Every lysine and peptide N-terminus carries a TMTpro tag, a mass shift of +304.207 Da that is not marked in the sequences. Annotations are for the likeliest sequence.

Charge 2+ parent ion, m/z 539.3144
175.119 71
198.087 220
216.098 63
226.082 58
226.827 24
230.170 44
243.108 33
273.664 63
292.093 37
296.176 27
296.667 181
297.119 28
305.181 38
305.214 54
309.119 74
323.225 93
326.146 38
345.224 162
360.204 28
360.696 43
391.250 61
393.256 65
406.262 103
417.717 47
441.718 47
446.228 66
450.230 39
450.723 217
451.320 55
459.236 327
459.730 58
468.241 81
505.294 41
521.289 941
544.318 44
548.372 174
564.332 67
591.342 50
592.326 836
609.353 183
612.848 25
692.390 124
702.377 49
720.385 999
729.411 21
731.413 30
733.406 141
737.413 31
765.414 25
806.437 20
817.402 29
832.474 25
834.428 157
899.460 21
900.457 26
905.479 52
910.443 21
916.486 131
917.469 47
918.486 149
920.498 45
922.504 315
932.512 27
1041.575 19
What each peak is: 175.119 y1; 345.224 y3; 702.377 y6; 505.294 b2; 733.406 b4; 832.474 b5; 305.214 whole tag
Proposed peptides:
1. AEIDVAR	0.90
Modifications: only the fixed ones; Molecular formula: C40[13C]7H81N11[15N]2O15; Calculated mass: 1076.6151 Da; Matched intensity: 7%; Bond coverage: 5 of 6; Measured neutral mass: 1076.614 Da

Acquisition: The enzyme used for digestion was trypsin. Acquisition instrument: Orbitrap Fusion Lumos.